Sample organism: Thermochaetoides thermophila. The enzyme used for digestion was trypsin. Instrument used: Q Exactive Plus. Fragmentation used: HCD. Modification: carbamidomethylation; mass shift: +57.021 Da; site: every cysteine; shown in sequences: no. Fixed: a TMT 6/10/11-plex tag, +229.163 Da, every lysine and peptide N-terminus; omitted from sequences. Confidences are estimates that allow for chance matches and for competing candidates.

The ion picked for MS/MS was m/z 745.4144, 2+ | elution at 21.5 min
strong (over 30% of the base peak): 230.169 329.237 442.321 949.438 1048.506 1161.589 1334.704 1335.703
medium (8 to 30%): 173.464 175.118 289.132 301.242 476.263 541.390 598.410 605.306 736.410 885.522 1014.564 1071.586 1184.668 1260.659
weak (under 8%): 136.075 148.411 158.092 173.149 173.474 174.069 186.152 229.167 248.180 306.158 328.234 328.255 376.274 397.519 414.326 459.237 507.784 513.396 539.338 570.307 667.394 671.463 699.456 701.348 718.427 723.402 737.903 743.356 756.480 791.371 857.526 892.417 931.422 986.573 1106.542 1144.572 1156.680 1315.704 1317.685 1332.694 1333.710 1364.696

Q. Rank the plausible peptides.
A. VIVGTGEEGIMR
Conf.: almost certain

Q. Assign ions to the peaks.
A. 1161.589 -> y11, 329.237 -> b1, 1048.506 -> y10, 949.438 -> y9, 230.169 -> cleaved tag, 442.321 -> b2, 301.242 -> a1, 1071.586 -> b9, 476.263 -> y4, 541.390 -> b3, 175.118 -> y1, 885.522 -> b7, 605.306 -> y5, 1184.668 -> b10, 1014.564 -> b8, 736.410 -> precursor-H2O 2+, 289.132 -> y2-NH3, 598.410 -> b4, 699.456 -> b5, 414.326 -> a2, 791.371 -> y7, 892.417 -> y8, 1315.704 -> b11, 756.480 -> b6, 1156.680 -> a10, 857.526 -> a7, 158.092 -> y1-NH3, 306.158 -> y2, 459.237 -> y4-NH3, 513.396 -> a3, 986.573 -> a8, 671.463 -> a5, 1144.572 -> y11-NH3, 931.422 -> y9-H2O

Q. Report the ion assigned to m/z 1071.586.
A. The signal at m/z 1071.586 is annotated b9: the first 9 residues (VIVGTGEEG), charge 1+.

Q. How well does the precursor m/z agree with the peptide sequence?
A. The m/z calculates to 745.4159, so the error is -2.1 ppm.

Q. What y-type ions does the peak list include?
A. y1, y2, y4, y5, y7, y8, y9, y10 and y11.